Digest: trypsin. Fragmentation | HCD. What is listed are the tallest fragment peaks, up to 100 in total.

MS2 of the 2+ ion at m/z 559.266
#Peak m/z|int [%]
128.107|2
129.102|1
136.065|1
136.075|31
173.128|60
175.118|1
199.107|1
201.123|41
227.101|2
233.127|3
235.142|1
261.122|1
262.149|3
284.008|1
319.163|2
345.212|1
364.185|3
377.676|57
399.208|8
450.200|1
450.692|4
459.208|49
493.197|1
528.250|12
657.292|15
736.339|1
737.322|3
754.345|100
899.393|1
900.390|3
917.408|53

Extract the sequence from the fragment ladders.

A precursor at m/z 559.266 with charge 2+ means a neutral mass of 1116.517 Da.

y ladder (C-terminus first), start = water + proton (19.018):
y1 175.118: +156.100 = R
y2 262.149: +87.031 = S
y3 399.208: +137.059 = H
y4 528.250: +129.042 = E
y5 657.292: +129.042 = E
y6 754.345: +97.053 = P
y7 917.408: +163.063 = Y
What is left from the last y ion to MH+: 200.12 = possibly L/I + S, or T + V (order not shown)

The b ions, taken from the N-terminus, build up from a proton (1.007):
b2 201.123: +200.116 = possibly L/I + S, or T + V (order not shown)
b3 364.185: +163.062 = Y

These singly charged ions give only part of the sequence: <gap 200.116>YPEEHSR.

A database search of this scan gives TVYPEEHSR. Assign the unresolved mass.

200.116: TV, 200.116 by calculation
Whole peptide: calculated 1116.520 Da, measured 1116.517.

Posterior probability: 0.99
Assigned peaks: 175.118 y1 | 262.149 y2 | 399.208 y3 | 528.250 y4 | 657.292 y5 | 754.345 y6 | 377.676 y6++ | 917.408 y7 | 459.208 y7++ | 201.123 b2 | 364.185 b3 | 736.339 y6-H2O | 737.322 y6-NH3 | 899.393 y7-H2O | 450.200 y7-H2O++ | 450.692 y7-NH3++ | 173.128 a2 | 199.107 int PE-CO | 227.101 int PE | 233.127 int YP-CO | 261.122 int YP | 136.075 imm Y